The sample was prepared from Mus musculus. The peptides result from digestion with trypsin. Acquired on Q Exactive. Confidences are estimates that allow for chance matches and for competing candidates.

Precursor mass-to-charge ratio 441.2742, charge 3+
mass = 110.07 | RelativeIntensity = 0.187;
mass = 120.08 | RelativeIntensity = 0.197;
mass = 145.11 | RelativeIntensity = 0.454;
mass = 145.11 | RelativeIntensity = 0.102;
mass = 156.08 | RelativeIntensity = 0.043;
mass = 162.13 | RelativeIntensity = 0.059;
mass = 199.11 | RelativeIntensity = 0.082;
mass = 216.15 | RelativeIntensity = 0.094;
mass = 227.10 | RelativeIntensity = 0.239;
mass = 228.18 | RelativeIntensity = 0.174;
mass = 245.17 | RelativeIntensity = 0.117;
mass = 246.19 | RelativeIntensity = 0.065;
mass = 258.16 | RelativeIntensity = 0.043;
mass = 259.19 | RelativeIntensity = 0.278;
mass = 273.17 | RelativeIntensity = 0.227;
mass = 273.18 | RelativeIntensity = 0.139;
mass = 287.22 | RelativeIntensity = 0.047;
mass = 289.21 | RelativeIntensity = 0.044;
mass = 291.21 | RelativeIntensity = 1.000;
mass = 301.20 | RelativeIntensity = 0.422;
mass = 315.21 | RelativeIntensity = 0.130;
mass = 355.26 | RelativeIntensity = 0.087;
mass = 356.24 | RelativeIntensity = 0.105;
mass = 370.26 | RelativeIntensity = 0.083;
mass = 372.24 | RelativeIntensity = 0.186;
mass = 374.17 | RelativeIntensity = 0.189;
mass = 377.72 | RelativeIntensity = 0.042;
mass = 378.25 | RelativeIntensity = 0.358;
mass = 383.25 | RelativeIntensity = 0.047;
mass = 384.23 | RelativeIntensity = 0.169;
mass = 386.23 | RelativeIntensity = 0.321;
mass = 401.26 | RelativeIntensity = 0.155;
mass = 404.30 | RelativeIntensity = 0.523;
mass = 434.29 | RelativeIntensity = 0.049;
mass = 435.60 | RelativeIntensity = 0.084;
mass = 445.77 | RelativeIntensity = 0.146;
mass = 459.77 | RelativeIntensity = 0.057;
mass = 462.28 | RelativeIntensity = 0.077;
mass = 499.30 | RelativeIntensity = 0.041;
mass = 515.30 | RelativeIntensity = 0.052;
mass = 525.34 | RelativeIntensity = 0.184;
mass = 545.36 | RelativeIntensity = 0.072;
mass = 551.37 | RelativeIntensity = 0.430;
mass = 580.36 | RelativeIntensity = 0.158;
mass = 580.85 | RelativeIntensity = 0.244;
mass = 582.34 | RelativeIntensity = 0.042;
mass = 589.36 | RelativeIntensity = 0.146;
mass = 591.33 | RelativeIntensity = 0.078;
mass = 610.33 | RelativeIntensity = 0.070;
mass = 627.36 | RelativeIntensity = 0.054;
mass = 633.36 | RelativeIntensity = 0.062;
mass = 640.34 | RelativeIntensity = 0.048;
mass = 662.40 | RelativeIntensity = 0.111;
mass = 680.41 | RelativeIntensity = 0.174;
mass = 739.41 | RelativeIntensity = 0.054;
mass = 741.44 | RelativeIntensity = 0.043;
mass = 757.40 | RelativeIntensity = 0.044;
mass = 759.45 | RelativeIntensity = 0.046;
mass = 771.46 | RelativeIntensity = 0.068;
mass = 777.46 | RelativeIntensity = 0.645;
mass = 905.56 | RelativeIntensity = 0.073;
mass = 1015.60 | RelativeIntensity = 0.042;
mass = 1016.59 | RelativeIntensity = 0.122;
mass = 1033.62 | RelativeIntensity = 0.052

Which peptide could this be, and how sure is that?
[+144.1021]-QK[+144.1021]PEFLK[+144.1021] [90%]

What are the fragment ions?
120.08 (Imm-F); 145.11 (cleaved tag); 199.11 (PE-CO internal); 227.10 (PE internal); 245.17 (a1); 273.17 (b1); 273.18 (b2(2+)); 291.21 (y1); 370.26 (K[+144.1021]P internal); 374.17 (PEF internal); 377.72 (b4-NH3(2+)); 386.23 (b4(2+)); 404.30 (y2); 435.60 (prec-NH3(3+)); 459.77 (b5(2+)); 499.30 (K[+144.1021]PE internal); 525.34 (y6(2+)); 545.36 (b2); 551.37 (y3); 662.40 (y4-H2O); 680.41 (y4); 759.45 (y5-H2O); 771.46 (b4); 777.46 (y5)

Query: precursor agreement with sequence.
theoretical_mz=441.2783; error=-9.3 ppm.